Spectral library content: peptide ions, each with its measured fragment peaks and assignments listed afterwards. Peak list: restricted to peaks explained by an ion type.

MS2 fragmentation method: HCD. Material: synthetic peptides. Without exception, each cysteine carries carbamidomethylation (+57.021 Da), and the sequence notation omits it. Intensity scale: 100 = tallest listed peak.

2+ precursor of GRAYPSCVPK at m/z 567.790
129.102;6 (y1-H2O)
133.043;1 (immonium C(cam))
147.112;4 (y1)
197.103;1 (b2-NH3)
214.130;1 (b2)
226.155;15 (y2-H2O)
244.165;100 (y2)
268.140;1 (b3-NH3)
343.234;3 (y3)
387.671;6 (b7-H2O++)
396.677;5 (b7++)
444.191;1 (internal PSCV)
446.210;4 (b8++)
448.229;4 (b4)
503.260;1 (y4)
558.787;4 (prec-H2O++)
559.284;5 (prec-H2O++ isotope)
614.306;1 (b6-H2O)
632.315;2 (b6)
687.346;5 (y6)
764.350;2 (a7)
792.345;18 (b7)
850.414;1 (y7)
863.419;40 (a8)
891.414;93 (b8)
921.449;3 (y8)
Match confidence: 0.99